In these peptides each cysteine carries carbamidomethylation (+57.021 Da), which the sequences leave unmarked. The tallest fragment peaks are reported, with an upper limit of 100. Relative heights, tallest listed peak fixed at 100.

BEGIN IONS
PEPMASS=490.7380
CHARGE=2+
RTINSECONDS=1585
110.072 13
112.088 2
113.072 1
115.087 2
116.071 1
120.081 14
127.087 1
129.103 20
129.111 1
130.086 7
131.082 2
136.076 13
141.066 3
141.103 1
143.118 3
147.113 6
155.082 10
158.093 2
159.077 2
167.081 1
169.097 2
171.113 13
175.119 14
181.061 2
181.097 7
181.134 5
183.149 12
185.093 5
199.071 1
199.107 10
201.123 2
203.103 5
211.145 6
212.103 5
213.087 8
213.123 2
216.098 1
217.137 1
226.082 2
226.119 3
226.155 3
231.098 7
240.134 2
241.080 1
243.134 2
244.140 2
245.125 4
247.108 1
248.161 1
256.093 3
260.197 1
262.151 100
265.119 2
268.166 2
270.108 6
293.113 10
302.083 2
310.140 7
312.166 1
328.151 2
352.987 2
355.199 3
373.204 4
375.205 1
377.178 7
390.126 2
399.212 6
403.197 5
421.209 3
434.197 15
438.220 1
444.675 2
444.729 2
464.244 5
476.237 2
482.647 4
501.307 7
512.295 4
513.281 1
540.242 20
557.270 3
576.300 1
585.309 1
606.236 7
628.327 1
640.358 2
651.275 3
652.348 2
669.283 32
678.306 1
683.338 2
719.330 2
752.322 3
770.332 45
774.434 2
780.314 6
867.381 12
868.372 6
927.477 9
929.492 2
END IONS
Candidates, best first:
* LPTEYDSR - secure, 99%
Matched intensity: 60%
Bonds covered: 7 of 7
Assignments: y2 = 262.151; y6 = 770.332; y5 = 669.283; y4 = 540.242; y7++ = 434.197; y1 = 175.119; immonium Y = 136.076; internal PT-CO = 171.113; y7 = 867.381; a2 = 183.149; internal EY = 293.113; internal PT = 199.107; internal TE-H2O = 213.087; internal TE = 231.098; internal PT-H2O = 181.097; internal PTE-H2O = 310.140; y3 = 377.178; b2 = 211.145; internal TE-CO = 203.103; y2-NH3 = 245.125; y5-H2O = 651.275; y6-H2O = 752.322; internal PTE = 328.151; y2-H2O = 244.140; internal EY-CO = 265.119; y1-NH3 = 158.093; immonium R-NH3 = 112.088; b6 = 719.330

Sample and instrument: Source organism: Homo sapiens. Fragmentation method: HCD.